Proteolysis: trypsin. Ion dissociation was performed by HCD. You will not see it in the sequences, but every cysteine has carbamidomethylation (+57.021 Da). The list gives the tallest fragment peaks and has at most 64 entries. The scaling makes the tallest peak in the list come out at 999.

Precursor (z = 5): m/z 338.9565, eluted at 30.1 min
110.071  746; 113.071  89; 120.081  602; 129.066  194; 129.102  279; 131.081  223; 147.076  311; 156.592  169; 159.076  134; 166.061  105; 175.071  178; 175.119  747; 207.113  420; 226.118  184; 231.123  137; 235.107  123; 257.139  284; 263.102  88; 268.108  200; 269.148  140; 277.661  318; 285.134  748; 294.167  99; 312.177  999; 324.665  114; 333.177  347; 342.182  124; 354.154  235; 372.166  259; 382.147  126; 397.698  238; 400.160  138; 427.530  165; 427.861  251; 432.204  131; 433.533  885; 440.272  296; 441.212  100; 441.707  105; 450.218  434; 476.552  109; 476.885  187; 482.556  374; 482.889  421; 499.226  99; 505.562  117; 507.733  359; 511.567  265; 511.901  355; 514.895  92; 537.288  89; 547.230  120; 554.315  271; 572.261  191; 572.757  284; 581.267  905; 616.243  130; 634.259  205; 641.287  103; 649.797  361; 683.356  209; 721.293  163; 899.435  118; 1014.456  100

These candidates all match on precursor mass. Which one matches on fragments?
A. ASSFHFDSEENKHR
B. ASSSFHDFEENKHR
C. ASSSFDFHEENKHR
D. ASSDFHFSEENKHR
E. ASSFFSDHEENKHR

Answer: A
How many b and y ions does each candidate match? 18 for A, 11 for B, 11 for C, 13 for D and 13 for E.

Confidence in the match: very high, 99%
Assigned peaks: 110.071 imm H, 120.081 imm F, 131.081 a2, 147.076 internal SS-CO, 156.592 y2 2+, 159.076 b2, 175.071 internal SS, 175.119 y1, 207.113 internal SF-CO, 235.107 internal SF, 257.139 internal FH-CO, 263.102 internal FD, 269.148 y4-NH3 2+, 277.661 y4 2+, 285.134 internal FH, 294.167 y2-H2O, 312.177 y2, 333.177 y5-H2O 2+, 342.182 y5 2+, 354.154 internal SFH-H2O, 372.166 internal SFH, 397.698 y6-H2O 2+, 400.160 internal HFD, 432.204 internal FHF, 433.533 y10 3+, 440.272 y3, 441.212 y7-H2O 2+, 441.707 y7-NH3 2+, 450.218 y7 2+, 482.556 y11 3+, 482.889 y11 3+ isotope, 507.733 y8 2+, 511.567 y12 3+, 511.901 y12 3+ isotope, 537.288 y4-NH3, 547.230 internal FHFD, 554.315 y4, 572.261 y9-H2O 2+, 572.757 y9-NH3 2+, 581.267 y9 2+, 641.287 y10-NH3 2+, 649.797 y10 2+, 683.356 y5, 899.435 y7, 1014.456 y8